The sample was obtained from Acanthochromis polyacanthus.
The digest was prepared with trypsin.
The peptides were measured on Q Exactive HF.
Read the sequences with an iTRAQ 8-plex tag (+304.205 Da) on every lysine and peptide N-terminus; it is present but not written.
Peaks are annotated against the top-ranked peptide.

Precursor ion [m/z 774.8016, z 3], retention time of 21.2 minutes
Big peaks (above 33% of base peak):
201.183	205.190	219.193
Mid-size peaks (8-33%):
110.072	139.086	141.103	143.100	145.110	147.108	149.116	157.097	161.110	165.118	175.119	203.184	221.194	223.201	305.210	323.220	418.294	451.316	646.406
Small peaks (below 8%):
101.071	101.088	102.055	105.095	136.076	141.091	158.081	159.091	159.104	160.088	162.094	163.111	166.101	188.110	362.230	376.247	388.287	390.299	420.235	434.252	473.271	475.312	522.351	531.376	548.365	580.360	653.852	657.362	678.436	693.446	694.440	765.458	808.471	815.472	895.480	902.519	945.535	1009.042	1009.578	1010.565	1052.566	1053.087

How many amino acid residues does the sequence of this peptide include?
Residues: 12.

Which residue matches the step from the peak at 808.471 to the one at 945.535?
The residue matching the gap of 137.064 is histidine (H), residue mass 137.059.

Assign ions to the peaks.
451.316 (y1 +K) | 580.360 (y2 +E) | 693.446 (y3 +L) | 808.471 (y4 +D) | 945.535 (y5 +H) | 473.271 (y5²⁺) | 418.294 (b1 +L) | 531.376 (b2 +I) | 646.406 (b3 +D) | 815.472 (b9²⁺) | 390.299 (a1) | 102.055 (imm E) | 110.072 (imm H) | 305.210 (tag ion)

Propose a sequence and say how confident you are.
LIDKEGIHDLEK - probable

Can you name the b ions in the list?
b1, b2, b3 and b9.

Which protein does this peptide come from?
Proteasome subunit beta (A0A3Q1HPZ0), residues 182 to 193; the same sequence is also encoded elsewhere (other genes: 1).

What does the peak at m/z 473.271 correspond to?
Peak m/z 473.271 -> y5²⁺: the last 5 residues (HDLEK), charge 2+.